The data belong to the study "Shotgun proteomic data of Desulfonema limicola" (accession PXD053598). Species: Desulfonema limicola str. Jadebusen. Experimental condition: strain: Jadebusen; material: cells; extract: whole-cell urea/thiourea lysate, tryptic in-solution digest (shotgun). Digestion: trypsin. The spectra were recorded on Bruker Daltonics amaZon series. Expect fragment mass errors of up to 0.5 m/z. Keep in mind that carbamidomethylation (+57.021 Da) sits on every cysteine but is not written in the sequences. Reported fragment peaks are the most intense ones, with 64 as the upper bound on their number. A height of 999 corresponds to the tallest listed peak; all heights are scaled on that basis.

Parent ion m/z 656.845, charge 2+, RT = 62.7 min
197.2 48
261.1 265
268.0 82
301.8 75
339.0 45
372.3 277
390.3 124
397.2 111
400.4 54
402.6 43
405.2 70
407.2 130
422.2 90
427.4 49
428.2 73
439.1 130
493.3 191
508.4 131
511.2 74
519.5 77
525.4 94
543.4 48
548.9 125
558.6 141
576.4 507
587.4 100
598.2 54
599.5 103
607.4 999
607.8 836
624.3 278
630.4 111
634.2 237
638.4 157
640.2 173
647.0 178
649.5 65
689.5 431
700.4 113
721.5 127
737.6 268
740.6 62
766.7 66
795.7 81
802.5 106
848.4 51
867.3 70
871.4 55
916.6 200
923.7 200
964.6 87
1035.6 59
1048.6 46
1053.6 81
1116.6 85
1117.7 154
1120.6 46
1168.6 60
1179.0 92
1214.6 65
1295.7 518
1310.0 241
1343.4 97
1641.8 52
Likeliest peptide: VPAENIIGEENK
Certainty: 99%
PTMs: none; Formula: C56H93N15O21; Monoisotopic mass: 1311.6670 Da; Intensity explained: 38%; Backbone bonds with an ion: 8 of 11; Source protein: Acyl-CoA dehydrogenase (acdA1, A0A975B665); Neutral mass: 1311.675 Da; Residues whose order the peaks leave open: A3-E4, E10-K12
Fragment ions:
197.2 48 b2
261.1 265 none
268.0 82 none
301.8 75 none
339.0 45 none
372.3 277 y3-H2O
390.3 124 y3
397.2 111 none
400.4 54 none
402.6 43 none
405.2 70 none
407.2 130 none
422.2 90 none
427.4 49 none
428.2 73 none
439.1 130 none
493.3 191 b5-H2O
508.4 131 none
511.2 74 b5
519.5 77 y4
525.4 94 none
543.4 48 none
548.9 125 none
558.6 141 none
576.4 507 y5
587.4 100 none
598.2 54 none
599.5 103 none
607.4 999 y11 2+
607.8 836 none
624.3 278 none
630.4 111 none
634.2 237 none
638.4 157 none
640.2 173 none
647.0 178 none
649.5 65 none
689.5 431 y6
700.4 113 none
721.5 127 none
737.6 268 b7
740.6 62 none
766.7 66 a8
795.7 81 none
802.5 106 y7
848.4 51 none
867.3 70 none
871.4 55 none
916.6 200 y8
923.7 200 b9
964.6 87 none
1035.6 59 b10-NH3
1048.6 46 none
1053.6 81 none
1116.6 85 y10
1117.7 154 none
1120.6 46 none
1168.6 60 none
1179.0 92 none
1214.6 65 none
1295.7 518 none
1310.0 241 none
1343.4 97 none
1641.8 52 none